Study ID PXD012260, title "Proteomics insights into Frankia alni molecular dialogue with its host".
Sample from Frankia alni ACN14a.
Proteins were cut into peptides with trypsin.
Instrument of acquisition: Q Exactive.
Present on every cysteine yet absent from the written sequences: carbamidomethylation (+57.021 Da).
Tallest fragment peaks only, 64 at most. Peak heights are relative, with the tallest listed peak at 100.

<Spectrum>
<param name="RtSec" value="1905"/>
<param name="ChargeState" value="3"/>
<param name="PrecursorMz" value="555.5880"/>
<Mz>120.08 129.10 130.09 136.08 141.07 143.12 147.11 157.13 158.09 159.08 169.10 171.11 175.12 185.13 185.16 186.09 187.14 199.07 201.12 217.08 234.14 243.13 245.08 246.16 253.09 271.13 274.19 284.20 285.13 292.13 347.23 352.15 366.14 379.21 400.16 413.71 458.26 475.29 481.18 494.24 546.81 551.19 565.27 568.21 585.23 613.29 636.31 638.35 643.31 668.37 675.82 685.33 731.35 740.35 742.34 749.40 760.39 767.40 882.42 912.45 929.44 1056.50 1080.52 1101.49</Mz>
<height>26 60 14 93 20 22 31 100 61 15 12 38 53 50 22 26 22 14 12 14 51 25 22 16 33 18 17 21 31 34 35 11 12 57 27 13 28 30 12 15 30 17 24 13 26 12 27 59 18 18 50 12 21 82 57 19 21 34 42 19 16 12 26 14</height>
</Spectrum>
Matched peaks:
immonium Y	136.08
y12^2+	740.35
a2	158.09
y1-H2O	129.10
y5	638.35
y2	234.14
y7	882.42
y3	347.23
y6	767.40
y1	147.11
y4	475.29
y4-NH3	458.26
internal FHD	400.16
immonium F	120.08
b2	186.09
y9	1080.52
y1-NH3	130.09
b5-NH3	568.21
Top hit: NAFHDPTDEYQLSK - confident
Modified residues: none | Backbone bonds with an ion: 9 of 13 | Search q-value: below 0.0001 | Precursor neutral mass: 1663.742 Da
Likely interfering peptide: ALESQRDEVAADFGR (3+), giving y1 175.12, b2 185.13, y3 379.21, y4 494.24, y5 565.27, y6 636.31, b8 929.44